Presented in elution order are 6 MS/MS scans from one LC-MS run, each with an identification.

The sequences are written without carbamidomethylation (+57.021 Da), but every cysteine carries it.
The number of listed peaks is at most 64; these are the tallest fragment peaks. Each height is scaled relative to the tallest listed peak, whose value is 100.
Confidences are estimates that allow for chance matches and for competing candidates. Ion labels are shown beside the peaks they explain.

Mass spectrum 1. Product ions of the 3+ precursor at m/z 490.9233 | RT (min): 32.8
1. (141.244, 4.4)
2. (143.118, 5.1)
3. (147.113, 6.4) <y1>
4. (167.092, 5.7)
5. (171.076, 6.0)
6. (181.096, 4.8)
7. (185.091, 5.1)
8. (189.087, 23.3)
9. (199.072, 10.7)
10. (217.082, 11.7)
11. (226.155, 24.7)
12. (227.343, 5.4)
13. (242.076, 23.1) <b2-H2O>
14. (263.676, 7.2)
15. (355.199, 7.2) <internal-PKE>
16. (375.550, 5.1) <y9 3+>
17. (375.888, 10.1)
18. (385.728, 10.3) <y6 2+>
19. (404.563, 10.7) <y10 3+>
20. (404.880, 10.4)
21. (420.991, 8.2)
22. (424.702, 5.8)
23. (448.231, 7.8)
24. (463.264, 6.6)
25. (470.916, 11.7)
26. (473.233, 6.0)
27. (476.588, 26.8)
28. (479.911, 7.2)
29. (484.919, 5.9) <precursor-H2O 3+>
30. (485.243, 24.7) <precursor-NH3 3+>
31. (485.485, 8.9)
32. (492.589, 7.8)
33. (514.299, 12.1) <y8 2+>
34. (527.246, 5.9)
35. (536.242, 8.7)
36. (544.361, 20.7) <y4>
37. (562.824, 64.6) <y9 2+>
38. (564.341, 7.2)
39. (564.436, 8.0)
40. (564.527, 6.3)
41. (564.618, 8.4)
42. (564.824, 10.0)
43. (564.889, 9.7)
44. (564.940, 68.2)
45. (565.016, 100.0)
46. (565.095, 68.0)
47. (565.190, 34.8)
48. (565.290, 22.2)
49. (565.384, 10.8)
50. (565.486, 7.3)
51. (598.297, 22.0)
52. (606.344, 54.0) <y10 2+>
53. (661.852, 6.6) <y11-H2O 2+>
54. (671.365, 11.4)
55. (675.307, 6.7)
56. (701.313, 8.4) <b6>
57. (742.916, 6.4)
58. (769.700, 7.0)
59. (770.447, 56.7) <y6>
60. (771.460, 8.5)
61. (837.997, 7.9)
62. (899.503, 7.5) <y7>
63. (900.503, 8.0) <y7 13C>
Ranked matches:
1) (+43.01)-SESPKEPEQLRK (confidence 0.99)
Mods: carbamylation on the N-terminus
Backbone bonds with an ion: 7 of 11

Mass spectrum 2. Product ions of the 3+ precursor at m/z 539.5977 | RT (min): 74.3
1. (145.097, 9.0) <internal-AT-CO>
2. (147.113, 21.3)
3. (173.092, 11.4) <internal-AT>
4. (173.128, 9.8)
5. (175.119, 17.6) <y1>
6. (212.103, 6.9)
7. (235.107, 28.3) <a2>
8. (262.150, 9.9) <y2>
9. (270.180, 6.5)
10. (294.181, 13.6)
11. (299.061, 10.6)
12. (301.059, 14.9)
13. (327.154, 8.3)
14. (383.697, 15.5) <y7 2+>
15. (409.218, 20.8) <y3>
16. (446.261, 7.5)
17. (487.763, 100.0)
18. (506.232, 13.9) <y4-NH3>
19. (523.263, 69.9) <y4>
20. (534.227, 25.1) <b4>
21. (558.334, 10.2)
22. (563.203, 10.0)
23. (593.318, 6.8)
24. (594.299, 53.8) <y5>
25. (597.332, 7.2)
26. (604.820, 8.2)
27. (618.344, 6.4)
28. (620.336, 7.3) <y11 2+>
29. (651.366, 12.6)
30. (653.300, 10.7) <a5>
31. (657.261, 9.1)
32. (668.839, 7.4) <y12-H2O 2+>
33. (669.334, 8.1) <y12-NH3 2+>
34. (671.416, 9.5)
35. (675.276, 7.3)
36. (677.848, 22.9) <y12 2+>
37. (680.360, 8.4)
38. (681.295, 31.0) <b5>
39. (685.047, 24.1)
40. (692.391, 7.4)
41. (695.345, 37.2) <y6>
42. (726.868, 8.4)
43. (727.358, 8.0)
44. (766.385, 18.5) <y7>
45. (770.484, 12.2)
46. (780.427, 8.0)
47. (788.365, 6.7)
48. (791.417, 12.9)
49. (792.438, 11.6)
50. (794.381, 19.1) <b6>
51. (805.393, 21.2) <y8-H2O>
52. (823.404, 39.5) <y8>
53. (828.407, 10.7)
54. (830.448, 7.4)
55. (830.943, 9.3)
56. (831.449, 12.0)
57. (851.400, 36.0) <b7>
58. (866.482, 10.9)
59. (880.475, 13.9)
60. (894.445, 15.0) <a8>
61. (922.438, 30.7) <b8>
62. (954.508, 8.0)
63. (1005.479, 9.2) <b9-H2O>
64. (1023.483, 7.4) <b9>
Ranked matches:
1) DFDRFIGATANFSR (confidence 0.99)
Mods: none
Backbone bonds with an ion: 12 of 13

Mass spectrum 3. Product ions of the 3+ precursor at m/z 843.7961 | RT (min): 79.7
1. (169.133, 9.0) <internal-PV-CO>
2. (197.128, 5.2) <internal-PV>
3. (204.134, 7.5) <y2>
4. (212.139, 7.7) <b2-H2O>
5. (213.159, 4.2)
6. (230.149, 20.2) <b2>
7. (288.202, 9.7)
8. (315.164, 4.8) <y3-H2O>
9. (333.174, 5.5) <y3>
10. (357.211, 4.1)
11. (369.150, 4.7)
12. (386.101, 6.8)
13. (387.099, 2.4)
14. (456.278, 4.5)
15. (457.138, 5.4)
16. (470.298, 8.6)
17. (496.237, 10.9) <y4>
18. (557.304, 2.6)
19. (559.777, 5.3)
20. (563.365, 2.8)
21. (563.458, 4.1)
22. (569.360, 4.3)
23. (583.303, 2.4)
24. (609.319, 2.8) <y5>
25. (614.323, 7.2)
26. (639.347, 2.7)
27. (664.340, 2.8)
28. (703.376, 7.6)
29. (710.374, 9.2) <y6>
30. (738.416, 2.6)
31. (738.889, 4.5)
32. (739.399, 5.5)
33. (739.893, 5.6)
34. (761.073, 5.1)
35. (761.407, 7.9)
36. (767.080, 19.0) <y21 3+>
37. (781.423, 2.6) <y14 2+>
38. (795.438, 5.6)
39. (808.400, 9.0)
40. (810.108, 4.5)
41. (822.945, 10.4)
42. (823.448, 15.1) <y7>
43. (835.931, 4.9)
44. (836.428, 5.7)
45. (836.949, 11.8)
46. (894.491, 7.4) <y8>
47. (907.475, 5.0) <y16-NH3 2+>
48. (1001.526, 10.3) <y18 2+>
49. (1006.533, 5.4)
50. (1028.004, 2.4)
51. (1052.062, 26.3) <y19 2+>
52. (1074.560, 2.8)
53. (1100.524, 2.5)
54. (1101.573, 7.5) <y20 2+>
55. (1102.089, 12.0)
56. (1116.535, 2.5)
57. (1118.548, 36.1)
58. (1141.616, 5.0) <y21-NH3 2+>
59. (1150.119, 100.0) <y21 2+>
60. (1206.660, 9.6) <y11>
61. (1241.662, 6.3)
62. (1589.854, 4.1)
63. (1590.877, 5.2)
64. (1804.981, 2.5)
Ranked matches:
1) TKPVTGNLRPEEALQALTIYEGK selected as M+1 (confidence 0.90)
Mods: none
Backbone bonds with an ion: 13 of 22

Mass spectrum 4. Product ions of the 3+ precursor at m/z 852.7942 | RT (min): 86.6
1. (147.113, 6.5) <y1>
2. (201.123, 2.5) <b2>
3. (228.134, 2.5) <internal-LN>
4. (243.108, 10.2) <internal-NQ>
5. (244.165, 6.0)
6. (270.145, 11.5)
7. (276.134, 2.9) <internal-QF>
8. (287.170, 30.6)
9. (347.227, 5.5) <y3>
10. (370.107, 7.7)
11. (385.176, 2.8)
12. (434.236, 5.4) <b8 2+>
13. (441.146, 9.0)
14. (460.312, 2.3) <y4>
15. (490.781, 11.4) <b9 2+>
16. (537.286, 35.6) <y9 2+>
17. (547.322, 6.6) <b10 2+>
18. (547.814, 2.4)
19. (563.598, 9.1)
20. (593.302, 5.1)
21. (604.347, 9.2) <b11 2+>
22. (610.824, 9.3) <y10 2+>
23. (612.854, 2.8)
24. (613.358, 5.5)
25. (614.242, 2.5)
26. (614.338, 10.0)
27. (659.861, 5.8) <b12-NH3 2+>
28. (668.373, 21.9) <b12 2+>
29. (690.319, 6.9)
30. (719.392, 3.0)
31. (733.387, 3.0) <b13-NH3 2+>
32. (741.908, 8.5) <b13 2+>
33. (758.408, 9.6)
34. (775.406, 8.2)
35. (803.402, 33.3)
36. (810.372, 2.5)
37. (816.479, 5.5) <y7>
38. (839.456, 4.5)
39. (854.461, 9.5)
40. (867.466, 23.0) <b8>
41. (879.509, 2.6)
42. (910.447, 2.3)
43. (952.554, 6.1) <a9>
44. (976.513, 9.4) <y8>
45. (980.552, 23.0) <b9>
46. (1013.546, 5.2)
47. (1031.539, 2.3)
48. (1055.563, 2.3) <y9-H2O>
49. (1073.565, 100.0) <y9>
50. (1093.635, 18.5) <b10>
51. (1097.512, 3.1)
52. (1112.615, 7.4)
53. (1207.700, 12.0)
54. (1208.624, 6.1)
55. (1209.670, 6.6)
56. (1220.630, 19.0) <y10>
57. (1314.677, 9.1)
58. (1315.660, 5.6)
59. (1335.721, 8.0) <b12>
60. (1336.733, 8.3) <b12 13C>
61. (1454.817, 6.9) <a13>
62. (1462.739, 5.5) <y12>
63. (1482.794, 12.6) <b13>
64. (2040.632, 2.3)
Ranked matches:
1) LSQERPGVLLNQFPCENLLTVK selected as M+1 (confidence 0.90)
Mods: only the fixed ones
Backbone bonds with an ion: 12 of 21

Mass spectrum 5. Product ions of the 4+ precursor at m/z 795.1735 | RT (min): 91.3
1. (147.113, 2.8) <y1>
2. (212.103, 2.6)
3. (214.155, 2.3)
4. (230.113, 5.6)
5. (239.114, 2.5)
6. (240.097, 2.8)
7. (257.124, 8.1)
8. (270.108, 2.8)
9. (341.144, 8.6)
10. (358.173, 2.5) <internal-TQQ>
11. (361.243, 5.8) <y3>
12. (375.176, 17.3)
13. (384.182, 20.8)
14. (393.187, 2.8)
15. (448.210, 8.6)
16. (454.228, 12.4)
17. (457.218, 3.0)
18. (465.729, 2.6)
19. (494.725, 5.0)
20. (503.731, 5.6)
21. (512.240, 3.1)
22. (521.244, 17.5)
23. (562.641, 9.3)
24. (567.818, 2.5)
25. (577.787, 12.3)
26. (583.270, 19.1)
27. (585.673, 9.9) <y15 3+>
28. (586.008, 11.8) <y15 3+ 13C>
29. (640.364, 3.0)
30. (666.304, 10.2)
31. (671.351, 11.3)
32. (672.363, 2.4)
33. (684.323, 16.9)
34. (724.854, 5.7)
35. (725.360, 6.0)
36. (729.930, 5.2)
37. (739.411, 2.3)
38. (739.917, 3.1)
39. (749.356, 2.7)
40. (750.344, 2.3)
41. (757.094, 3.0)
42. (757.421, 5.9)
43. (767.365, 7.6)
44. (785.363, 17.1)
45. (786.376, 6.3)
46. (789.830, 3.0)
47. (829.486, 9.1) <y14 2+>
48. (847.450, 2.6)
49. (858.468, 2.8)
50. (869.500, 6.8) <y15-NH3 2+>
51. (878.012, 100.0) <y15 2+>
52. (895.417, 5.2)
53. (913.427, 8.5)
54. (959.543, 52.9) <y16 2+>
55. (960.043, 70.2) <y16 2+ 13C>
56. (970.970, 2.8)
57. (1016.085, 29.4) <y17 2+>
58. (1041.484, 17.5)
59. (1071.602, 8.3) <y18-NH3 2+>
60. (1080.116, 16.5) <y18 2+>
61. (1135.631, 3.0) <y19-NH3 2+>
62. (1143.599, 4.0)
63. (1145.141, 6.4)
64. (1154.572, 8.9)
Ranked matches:
1) (+42.01)-M(+15.99)GEAIETTQQLYPSLLERNPNLLFTLK (confidence 0.90)
Mods: acetylation on the N-terminus and oxidation on M1
Backbone bonds with an ion: 7 of 26

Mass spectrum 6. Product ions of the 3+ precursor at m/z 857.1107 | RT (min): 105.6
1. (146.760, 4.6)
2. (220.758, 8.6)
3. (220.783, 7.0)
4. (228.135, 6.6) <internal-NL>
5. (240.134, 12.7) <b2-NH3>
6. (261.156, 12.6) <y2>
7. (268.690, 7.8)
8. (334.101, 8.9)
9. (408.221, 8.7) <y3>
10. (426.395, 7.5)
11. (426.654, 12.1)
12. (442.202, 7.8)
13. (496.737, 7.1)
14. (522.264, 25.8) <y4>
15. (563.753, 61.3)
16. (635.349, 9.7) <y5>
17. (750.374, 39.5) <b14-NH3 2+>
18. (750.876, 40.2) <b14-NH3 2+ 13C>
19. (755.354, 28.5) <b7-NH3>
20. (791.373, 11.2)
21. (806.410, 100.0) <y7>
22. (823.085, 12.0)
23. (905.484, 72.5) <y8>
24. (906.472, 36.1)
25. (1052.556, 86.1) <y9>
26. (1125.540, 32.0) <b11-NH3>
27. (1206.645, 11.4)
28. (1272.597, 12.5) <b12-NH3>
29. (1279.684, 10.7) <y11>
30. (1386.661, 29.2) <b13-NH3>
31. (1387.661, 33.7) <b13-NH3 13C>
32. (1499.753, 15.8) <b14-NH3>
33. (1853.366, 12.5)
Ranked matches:
1) QKVEGTEPTTAFNLFVGNLNFNK selected as M+1 (confidence 0.90)
Mods: none
Backbone bonds with an ion: 8 of 22

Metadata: Sample species: Homo sapiens. Experimental condition: strain: NB4; material: cells; medium: RPMI-1640; method: label-free nanoLC-MS/MS, Q Exactive, Top10 HCD. Digestion was done with trypsin. These are HCD spectra.